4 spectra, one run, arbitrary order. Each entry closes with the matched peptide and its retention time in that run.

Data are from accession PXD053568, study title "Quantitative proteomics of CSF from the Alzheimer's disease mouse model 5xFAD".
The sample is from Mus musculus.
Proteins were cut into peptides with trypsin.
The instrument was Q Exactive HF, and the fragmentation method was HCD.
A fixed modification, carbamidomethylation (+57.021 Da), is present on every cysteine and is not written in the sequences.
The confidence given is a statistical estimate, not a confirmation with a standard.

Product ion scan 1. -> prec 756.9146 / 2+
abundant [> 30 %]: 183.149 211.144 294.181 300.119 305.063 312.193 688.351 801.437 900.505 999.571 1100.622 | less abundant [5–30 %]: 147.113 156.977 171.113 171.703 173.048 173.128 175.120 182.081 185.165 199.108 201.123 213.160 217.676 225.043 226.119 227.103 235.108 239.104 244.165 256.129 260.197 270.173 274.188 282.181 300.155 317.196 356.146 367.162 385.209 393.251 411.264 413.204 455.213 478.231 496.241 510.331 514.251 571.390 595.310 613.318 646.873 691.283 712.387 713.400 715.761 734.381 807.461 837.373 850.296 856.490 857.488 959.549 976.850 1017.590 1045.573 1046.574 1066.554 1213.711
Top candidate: SDPITVVLPEEVSK
Match confidence: 0.99
Fragment assignments: 147.113 y(1) | 173.128 internal TV-CO | 183.149 internal PI-CO | 185.165 internal VL-CO | 199.108 internal PE-CO | 201.123 internal TV | 211.144 internal PI | 213.160 internal VL | 227.103 internal PE | 294.181 internal PIT-H2O | 300.119 b(3) | 312.193 internal PIT | 356.146 internal PEE | 385.209 a(4) | 411.264 internal PITV | 413.204 b(4) | 455.213 internal PEEV | 496.241 b(5)-H2O | 510.331 internal PITVV | 514.251 b(5) | 595.310 b(6)-H2O | 613.318 b(6) | 646.873 y(12)-H2O²⁺ | 688.351 y(6) | 712.387 b(7) | 713.400 y(13)²⁺ | 801.437 y(7) | 807.461 b(8)-H2O | 900.505 y(8) | 999.571 y(9) | 1100.622 y(10) | 1213.711 y(11)
Eluted at 85.4 min

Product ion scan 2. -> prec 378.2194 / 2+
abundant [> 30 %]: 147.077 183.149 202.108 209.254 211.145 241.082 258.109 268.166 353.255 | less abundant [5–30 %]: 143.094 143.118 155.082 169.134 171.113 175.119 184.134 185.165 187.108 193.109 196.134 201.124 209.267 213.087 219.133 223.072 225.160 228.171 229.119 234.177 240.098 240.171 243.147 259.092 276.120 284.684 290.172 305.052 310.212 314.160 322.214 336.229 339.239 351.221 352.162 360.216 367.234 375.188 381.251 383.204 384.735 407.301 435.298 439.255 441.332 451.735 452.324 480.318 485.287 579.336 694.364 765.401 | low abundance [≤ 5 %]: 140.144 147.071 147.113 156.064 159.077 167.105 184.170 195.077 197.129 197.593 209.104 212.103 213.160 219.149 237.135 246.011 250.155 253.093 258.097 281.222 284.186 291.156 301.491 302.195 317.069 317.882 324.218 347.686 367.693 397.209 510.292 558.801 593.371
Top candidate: LGPLVEQ
Match confidence: 0.90
Fragment assignments: 143.118 a(2) | 147.077 y(1) | 171.113 b(2) | 240.171 a(3) | 250.155 b(3)-H2O | 258.109 y(2)-H2O | 259.092 y(2)-NH3 | 268.166 b(3) | 276.120 y(2) | 310.212 internal PLV | 353.255 a(4) | 367.234 internal GPLV | 375.188 y(3) | 381.251 b(4) | 439.255 internal PLVE | 452.324 a(5) | 480.318 b(5)
Eluted at 56.7 min

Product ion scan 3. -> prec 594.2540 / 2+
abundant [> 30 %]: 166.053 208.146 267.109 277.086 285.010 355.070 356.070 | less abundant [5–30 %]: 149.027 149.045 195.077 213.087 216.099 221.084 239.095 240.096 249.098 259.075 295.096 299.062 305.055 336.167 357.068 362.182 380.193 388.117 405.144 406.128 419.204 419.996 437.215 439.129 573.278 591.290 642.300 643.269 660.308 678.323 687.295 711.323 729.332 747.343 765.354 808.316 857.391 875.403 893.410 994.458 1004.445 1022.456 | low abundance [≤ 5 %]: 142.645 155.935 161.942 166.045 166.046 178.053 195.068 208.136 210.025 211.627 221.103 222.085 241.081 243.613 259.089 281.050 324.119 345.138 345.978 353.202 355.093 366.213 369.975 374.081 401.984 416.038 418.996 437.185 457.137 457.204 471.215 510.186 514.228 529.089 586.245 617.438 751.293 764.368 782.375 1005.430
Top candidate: EHLGPGSSQEM(+15.99)
Match confidence: 0.99
Fragment assignments: 166.053 y(1) | 216.099 internal SQ | 249.098 b(2)-H2O | 267.109 b(2) | 277.086 y(2)-H2O | 295.096 y(2) | 345.138 internal SQE | 362.182 b(3)-H2O | 380.193 b(3) | 405.144 y(3)-H2O | 406.128 y(3)-NH3 | 419.204 b(4)-H2O | 437.215 b(4) | 457.204 internal PGSSQ | 510.186 y(4) | 573.278 b(6)-H2O | 586.245 internal PGSSQE | 591.290 b(6) | 660.308 b(7)-H2O | 678.323 b(7) | 687.295 y(7)-CH4SO | 747.343 b(8)-H2O | 751.293 y(7) | 765.354 b(8) | 808.316 y(8) | 875.403 b(9)-H2O | 893.410 b(9) | 994.458 a(10) | 1004.445 b(10)-H2O | 1005.430 b(10)-NH3 | 1022.456 b(10)
Eluted at 19.5 min

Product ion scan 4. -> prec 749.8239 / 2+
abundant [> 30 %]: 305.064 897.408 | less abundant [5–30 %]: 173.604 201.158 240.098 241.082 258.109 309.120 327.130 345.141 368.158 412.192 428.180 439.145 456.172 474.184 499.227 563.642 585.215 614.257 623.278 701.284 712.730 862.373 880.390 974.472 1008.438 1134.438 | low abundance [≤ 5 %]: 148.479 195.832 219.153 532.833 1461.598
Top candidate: ESQEQPVSDSHQQ
Match confidence: 0.98
Fragment assignments: 258.109 y(2)-NH3 | 327.130 b(3)-H2O | 345.141 b(3) | 412.192 y(3) | 456.172 b(4)-H2O | 474.184 b(4) | 499.227 y(4) | 585.215 b(5)-NH3 | 614.257 y(5) | 623.278 internal PVSDSH | 701.284 y(6) | 897.408 y(8) | 1008.438 y(9)-NH3
Eluted at 14.1 min